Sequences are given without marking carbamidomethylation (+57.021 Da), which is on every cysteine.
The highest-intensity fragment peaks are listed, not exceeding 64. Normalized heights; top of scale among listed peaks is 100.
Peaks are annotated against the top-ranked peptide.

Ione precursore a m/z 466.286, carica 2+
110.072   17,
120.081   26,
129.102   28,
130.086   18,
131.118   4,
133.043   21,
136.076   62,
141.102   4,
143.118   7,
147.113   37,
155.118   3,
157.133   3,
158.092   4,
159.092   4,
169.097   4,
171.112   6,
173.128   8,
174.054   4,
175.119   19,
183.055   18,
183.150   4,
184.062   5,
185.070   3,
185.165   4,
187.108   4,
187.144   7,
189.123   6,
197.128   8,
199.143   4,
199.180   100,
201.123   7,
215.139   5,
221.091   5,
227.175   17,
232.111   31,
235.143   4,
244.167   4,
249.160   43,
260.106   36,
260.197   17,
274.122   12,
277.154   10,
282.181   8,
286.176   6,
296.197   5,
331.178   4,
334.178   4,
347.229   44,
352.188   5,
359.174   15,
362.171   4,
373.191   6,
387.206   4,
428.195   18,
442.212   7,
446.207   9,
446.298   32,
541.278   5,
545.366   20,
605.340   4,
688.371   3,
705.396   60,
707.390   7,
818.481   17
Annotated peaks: 147.113: y1 +K, 260.197: y2 +L, 347.229: y3 +S, 446.298: y4 +V, 545.366: y5 +V, 705.396: y6 +C, 818.481: y7 +L, 227.175: b2 +LL, 387.206: b3 +C, 129.102: y1-H2O, 130.086: y1-NH3, 215.139: y4-NH3++, 688.371: y6-NH3, 199.180: a2, 169.097: internal-VS-H2O, 173.128: internal-SL-CO, 187.108: internal-VS, 199.143: internal-VV, 201.123: internal-SL, 232.111: internal-CV-CO, 260.106: internal-CV, 274.122: internal-LC, 286.176: internal-VVS, 359.174: internal-CVV, 373.191: internal-LCV, 446.207: internal-CVVS, 133.043: C(cam) immonium
Peptide call: LLCVVSLK (0.99)
Modifications: only the fixed ones
Elemental formula: C42H78N10O11S
Explained intensity: 61%
Bonds covered: 7 of 7
Residues whose order the peaks leave open: none

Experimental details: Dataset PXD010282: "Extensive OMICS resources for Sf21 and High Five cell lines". Species listed for the study: Spodoptera frugiperda and Trichoplusia ni. The sample: strain: Sf21; material: cells; extract: tryptic peptides, high pH reversed-phase prefractionated; method: MaxQuant Andromeda peak list, HCD FTMS. Proteolytic enzyme: trypsin. Charge deconvolution was applied to those fragments whose charge was readable.